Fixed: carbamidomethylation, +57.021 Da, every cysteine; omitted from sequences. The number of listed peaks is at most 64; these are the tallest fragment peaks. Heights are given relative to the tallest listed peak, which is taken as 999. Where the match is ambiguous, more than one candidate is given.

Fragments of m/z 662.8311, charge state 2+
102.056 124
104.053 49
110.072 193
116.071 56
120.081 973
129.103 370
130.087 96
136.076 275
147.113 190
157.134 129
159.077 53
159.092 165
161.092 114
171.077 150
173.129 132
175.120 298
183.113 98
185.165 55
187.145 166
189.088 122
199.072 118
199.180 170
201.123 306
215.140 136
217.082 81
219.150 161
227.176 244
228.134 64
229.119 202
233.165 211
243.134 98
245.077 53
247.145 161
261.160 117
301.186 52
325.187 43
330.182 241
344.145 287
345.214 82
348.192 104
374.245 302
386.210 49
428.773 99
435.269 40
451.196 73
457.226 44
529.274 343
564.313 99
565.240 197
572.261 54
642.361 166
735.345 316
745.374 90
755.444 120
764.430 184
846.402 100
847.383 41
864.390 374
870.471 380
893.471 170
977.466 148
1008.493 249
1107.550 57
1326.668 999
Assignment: LSFLEAVNGCSK [confident]
Mods: only the fixed ones; Matched intensity: 33%; Cleavages seen: 7 of 11; Protein: Chaperone protein DNAJ, putative (Tb09.211.0330, Q38EC6); Neutral mass: 1323.648 Da
Fragment annotation:
102.056 124 imm E
104.053 49 n/a
110.072 193 n/a
116.071 56 n/a
120.081 973 imm F
129.103 370 y1-H2O
130.087 96 y1-NH3
136.076 275 n/a
147.113 190 y1
157.134 129 n/a
159.077 53 n/a
159.092 165 n/a
161.092 114 n/a
171.077 150 n/a
173.129 132 a2
175.120 298 n/a
183.113 98 b2-H2O
185.165 55 n/a
187.145 166 n/a
189.088 122 n/a
199.072 118 n/a
199.180 170 n/a
201.123 306 b2
215.140 136 n/a
217.082 81 n/a
219.150 161 n/a
227.176 244 n/a
228.134 64 n/a
229.119 202 n/a
233.165 211 n/a
243.134 98 n/a
245.077 53 n/a
247.145 161 n/a
261.160 117 n/a
301.186 52 n/a
325.187 43 n/a
330.182 241 b3-H2O
344.145 287 n/a
345.214 82 n/a
348.192 104 b3
374.245 302 n/a
386.210 49 n/a
428.773 99 n/a
435.269 40 n/a
451.196 73 y4
457.226 44 n/a
529.274 343 n/a
564.313 99 n/a
565.240 197 y5
572.261 54 n/a
642.361 166 n/a
735.345 316 y7
745.374 90 n/a
755.444 120 n/a
764.430 184 n/a
846.402 100 n/a
847.383 41 n/a
864.390 374 y8
870.471 380 n/a
893.471 170 n/a
977.466 148 y9
1008.493 249 n/a
1107.550 57 n/a
1326.668 999 n/a

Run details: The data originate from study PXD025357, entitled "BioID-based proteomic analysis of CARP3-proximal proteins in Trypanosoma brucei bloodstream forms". Taxon: Trypanosoma brucei. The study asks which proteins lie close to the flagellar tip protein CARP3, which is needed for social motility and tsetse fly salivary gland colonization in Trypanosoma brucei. The sample: material: cells; time: bloodstream form. Proteolytic enzyme: trypsin. The peptides were measured on Q Exactive. The software merged each recognised isotope cluster into one peak at charge 1.